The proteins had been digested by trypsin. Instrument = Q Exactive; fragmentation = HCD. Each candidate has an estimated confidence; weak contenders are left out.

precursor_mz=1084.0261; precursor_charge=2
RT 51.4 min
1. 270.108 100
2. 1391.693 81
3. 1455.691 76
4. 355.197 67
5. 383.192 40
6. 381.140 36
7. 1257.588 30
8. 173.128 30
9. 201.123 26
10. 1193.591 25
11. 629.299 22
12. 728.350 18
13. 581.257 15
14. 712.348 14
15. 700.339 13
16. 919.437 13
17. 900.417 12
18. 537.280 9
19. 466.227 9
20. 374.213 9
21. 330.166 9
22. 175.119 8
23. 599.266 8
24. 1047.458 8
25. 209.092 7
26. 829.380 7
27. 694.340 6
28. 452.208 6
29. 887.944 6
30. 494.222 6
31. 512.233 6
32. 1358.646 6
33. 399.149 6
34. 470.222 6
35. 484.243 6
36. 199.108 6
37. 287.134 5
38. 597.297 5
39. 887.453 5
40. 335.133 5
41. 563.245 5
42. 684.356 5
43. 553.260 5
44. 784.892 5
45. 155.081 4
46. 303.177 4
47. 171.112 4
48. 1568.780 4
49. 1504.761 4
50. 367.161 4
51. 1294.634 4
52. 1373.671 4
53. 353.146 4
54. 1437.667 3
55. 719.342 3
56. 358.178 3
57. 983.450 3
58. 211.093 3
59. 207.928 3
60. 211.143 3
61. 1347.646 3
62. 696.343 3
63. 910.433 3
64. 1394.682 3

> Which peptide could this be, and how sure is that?
SIEPGDIPTPLM(ox)AEYYAQR (prob. 99%)

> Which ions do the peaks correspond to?
175.119 y1, 303.177 y2, 374.213 y3, 537.280 y4, 700.339 y5, 829.380 y6, 900.417 y7, 1047.458 y8, 1257.588 y10, 629.299 y10^2, 1358.646 y11, 1455.691 y12, 728.350 y12^2, 1568.780 y13, 784.892 y13^2, 919.437 y16^2, 201.123 b2, 330.166 b3, 484.243 b5, 599.266 b6, 712.348 b7, 983.450 y8-CH4SO, 1193.591 y10-CH4SO, 597.297 y10-CH4SO^2, 1294.634 y11-CH4SO, 1391.693 y12-CH4SO, 1437.667 y12-H2O, 719.342 y12-H2O^2, 910.433 y16-H2O^2, 466.227 b5-H2O, 581.257 b6-H2O, 694.340 b7-H2O, 173.128 a2, 684.356 a7, 155.081 int(PG), 171.112 int(PT-CO), 199.108 int(PT), 211.143 int(IP), 270.108 int(PGD), 358.178 int(PLM(ox)), 383.192 int(PGDI), 399.149 int(EPGD)

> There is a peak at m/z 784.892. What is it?
m/z 784.892 = y13^2; the last 13 residues (IPTPLMAEYYAQR), charge 2+.

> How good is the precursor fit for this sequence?
The m/z calculates to 1084.0224, so the error is +3.4 ppm.

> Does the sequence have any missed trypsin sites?
Count: 0.